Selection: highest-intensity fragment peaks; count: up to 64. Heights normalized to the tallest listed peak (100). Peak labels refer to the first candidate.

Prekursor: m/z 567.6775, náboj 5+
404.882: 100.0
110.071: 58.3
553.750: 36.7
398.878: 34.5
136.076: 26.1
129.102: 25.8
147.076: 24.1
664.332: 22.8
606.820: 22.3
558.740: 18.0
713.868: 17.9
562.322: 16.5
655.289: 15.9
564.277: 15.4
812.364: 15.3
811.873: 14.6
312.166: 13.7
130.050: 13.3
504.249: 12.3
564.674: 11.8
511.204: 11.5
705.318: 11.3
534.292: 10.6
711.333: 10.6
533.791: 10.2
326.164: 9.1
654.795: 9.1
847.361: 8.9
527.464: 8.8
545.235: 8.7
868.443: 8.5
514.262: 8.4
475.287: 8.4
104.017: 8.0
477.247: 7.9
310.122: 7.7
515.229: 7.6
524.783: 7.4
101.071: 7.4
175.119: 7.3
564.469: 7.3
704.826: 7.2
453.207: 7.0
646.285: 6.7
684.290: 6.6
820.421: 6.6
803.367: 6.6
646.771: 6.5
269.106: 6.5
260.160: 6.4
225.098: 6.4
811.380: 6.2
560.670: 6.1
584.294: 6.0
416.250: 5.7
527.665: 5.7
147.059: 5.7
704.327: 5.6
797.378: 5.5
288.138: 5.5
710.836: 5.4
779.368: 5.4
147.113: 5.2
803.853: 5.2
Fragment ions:
147.076	y1
260.160	y2
475.287	y4
562.322	y5
606.820	y10++
404.882	y10+++
664.332	y11++
713.868	y12++
820.421	y14++
655.289	b11++
704.826	b12++
811.873	b14++
130.050	y1-NH3
646.285	b11-H2O++
646.771	b11-NH3++
564.277	prec-NH3^5
225.098	int. SH
416.250	int. SSKL
514.262	int. VREE
101.071	imm Q
110.071	imm H
136.076	imm Y
Possible sequences:
1. N(+0.98)SHQNKGHYQNVVDVREEHSSKLQ 30%
2. NSHQN(+0.98)KGHYQNVVDVREEHSSKLQ 25%
3. NSHQ(+0.98)NKGHYQNVVDVREEHSSKLQ 15%
4. NSHQNKGHYQ(+0.98)NVVDVREEHSSKLQ 10%
The site of the modification is ambiguous.
Source protein: Semenogelin-2 (SEMG2, Q02383); Residues: 212-235; Taxon: Homo sapiens

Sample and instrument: The sample derives from Homo sapiens. Peptides were fragmented with HCD.